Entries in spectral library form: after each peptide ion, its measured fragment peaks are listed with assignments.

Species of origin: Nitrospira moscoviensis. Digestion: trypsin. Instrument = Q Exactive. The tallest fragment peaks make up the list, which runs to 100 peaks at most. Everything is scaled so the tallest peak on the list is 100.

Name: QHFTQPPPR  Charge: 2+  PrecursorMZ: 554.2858
- 78.446 = 3%
- 84.045 = 6% imm Q-NH3
- 84.081 = 20%
- 85.933 = 3%
- 86.097 = 15%
- 92.910 = 4%
- 101.071 = 10% a1
- 105.899 = 3%
- 110.071 = 42% imm H
- 112.087 = 10% imm R-NH3
- 117.304 = 3%
- 117.589 = 5%
- 120.080 = 3% imm F
- 122.854 = 3%
- 129.102 = 24%
- 134.782 = 4%
- 136.075 = 8%
- 143.082 = 4%
- 147.112 = 4%
- 157.107 = 4% y1-H2O
- 166.061 = 4%
- 169.096 = 7%
- 175.118 = 24% y1
- 176.081 = 6%
- 195.112 = 6% internal PP
- 209.043 = 5%
- 220.119 = 34%
- 221.102 = 38%
- 237.133 = 7%
- 248.113 = 55% b2-H2O
- 249.097 = 100% b2-NH3
- 255.143 = 4% y2-NH3
- 257.137 = 5% internal HF-CO
- 266.124 = 13% b2
- 272.170 = 10% y2
- 285.133 = 9% internal HF
- 352.197 = 10% y3-NH3
- 355.068 = 4%
- 368.168 = 4%
- 369.223 = 15% y3
- 395.180 = 7% b3-H2O
- 396.162 = 16% b3-NH3
- 413.187 = 6% b3
- 414.243 = 6%
- 449.247 = 12% y4-NH3
- 466.275 = 92% y4
- 479.201 = 11%
- 490.254 = 7% y8^2
- 497.212 = 13% b4-NH3
- 514.237 = 5% b4
- 521.627 = 5%
- 528.256 = 5%
- 538.234 = 5%
- 545.281 = 25% p-H2O^2
- 546.270 = 5%
- 577.311 = 8% y5-NH3
- 594.328 = 11% y5
- 607.256 = 6%
- 624.284 = 7% b5-H2O
- 625.276 = 5% b5-NH3
- 695.382 = 34% y6
- 814.848 = 4%
- 842.446 = 54% y7
Reliability: very strong

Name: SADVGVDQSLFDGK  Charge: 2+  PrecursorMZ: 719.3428
- 101.070 = 2% imm Q
- 102.055 = 2%
- 104.052 = 3%
- 120.080 = 5% imm F
- 127.086 = 31%
- 129.102 = 11% y1-H2O
- 130.085 = 2% y1-NH3
- 131.081 = 32% a2
- 133.060 = 2%
- 136.075 = 2%
- 147.112 = 4% y1
- 157.096 = 6% internal VG
- 159.075 = 46% b2
- 169.096 = 2%
- 173.128 = 2% internal SL-CO
- 175.089 = 32%
- 175.118 = 13%
- 186.122 = 3% y2-H2O
- 187.070 = 2% internal AD
- 187.107 = 33% y2-NH3
- 198.086 = 2% internal QS-H2O
- 201.122 = 5% internal SL
- 202.117 = 6%
- 203.084 = 18%
- 204.133 = 25% y2
- 213.123 = 2%
- 215.101 = 9% internal DV
- 216.097 = 3% internal QS
- 227.065 = 2%
- 229.116 = 3%
- 244.091 = 9% internal DQ
- 245.075 = 7%
- 256.091 = 4% b3-H2O
- 258.143 = 2%
- 261.088 = 3%
- 272.122 = 11% internal DVG
- 274.102 = 100% b3
- 274.183 = 4%
- 283.138 = 2%
- 301.148 = 3% y3-H2O
- 312.153 = 2%
- 313.113 = 9% internal DQS-H2O
- 319.159 = 18% y3
- 322.185 = 11%
- 327.165 = 3%
- 328.148 = 4%
- 331.123 = 9% internal DQS
- 340.148 = 2%
- 341.143 = 2%
- 343.158 = 2% internal VDQ
- 343.197 = 2%
- 345.175 = 12% a4
- 355.159 = 2% b4-H2O
- 373.169 = 3% b4
- 376.116 = 5%
- 384.184 = 2%
- 400.182 = 3% internal GVDQ
- 402.195 = 2% a5
- 409.169 = 2%
- 412.180 = 8% b5-H2O
- 421.251 = 4%
- 426.196 = 5%
- 430.191 = 8% b5
- 444.206 = 3% internal DQSL
- 447.154 = 5%
- 448.216 = 2% y4-H2O
- 454.226 = 2%
- 466.227 = 23% y4
- 487.212 = 2%
- 529.263 = 2% b6
- 549.312 = 2%
- 573.268 = 2%
- 579.312 = 9% y5
- 582.283 = 2%
- 591.272 = 2%
- 600.299 = 3%
- 607.232 = 2%
- 636.342 = 12%
- 648.321 = 2%
- 666.342 = 12% y6
- 702.318 = 2%
- 747.368 = 4%
- 765.383 = 16%
- 776.383 = 2% y7-H2O
- 777.375 = 7% y7-NH3
- 794.395 = 6% y7
- 862.391 = 3%
- 863.379 = 3%
- 880.410 = 29%
- 891.408 = 3% y8-H2O
- 909.425 = 18% y8
- 993.493 = 11%
- 1008.491 = 7% y9
- 1047.495 = 3% y10-H2O
- 1065.515 = 26% y10
- 1108.518 = 16%
- 1164.575 = 4% y11
- 1219.549 = 3%
- 1237.559 = 15%
- 1279.606 = 2% y12
Reliability: very strong